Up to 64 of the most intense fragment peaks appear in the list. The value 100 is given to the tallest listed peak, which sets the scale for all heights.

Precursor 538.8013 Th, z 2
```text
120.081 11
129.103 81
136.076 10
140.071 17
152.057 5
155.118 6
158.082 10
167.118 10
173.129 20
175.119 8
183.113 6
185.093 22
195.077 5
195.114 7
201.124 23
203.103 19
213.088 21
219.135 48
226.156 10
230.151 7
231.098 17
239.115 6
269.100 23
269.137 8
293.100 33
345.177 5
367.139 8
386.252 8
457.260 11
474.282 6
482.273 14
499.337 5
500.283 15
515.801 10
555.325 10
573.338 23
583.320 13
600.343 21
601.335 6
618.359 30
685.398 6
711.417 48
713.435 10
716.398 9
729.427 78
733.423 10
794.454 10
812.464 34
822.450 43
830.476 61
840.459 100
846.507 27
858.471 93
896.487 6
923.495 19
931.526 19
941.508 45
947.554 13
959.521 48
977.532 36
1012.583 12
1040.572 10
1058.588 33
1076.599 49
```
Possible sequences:
* ETIRTKETV - 0.99
Modifications: none
Error: +0.7 ppm
Share of listed intensity explained: 57%
Cleavages seen: 8 of 8
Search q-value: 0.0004
Source protein: CAP-Gly domain-containing linker protein 2 (CLIP2, Q9UDT6)
Protein positions: 817-825
Measured neutral mass: 1075.588 Da
Matched peaks: 201.12 -> y2-18 | 203.10 -> a2 | 213.09 -> b2-18 | 219.14 -> y2 | 230.15 -> TK internal | 231.10 -> b2 | 386.25 -> RTK internal | 474.28 -> y8(2+) | 482.27 -> b4-18 | 499.34 -> IRTK internal | 500.28 -> b4 | 573.34 -> a5 | 583.32 -> b5-18 | 601.34 -> b5 | 711.42 -> b6-18 | 716.40 -> y6-17 | 729.43 -> b6 | 733.42 -> y6 | 830.48 -> a7 | 840.46 -> b7-18 | 846.51 -> y7 | 858.47 -> b7 | 931.53 -> a8 | 941.51 -> b8-18 | 947.55 -> y8 | 959.52 -> b8 | 1076.60 -> prec

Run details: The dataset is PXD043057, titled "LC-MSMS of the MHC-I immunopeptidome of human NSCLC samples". Sampled organism(s): Homo sapiens. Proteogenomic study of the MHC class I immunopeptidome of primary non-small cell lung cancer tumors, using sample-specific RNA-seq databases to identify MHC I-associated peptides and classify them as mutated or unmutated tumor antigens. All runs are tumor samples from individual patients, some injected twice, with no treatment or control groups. Experimental condition: material: lung tumor tissue; clinical group: non-small cell lung carcinoma; extract: MHC class I immunoprecipitation (W6/32), eluted peptides. Proteolytic digestion was not part of the sample preparation. Analysis was carried out on orbitrap.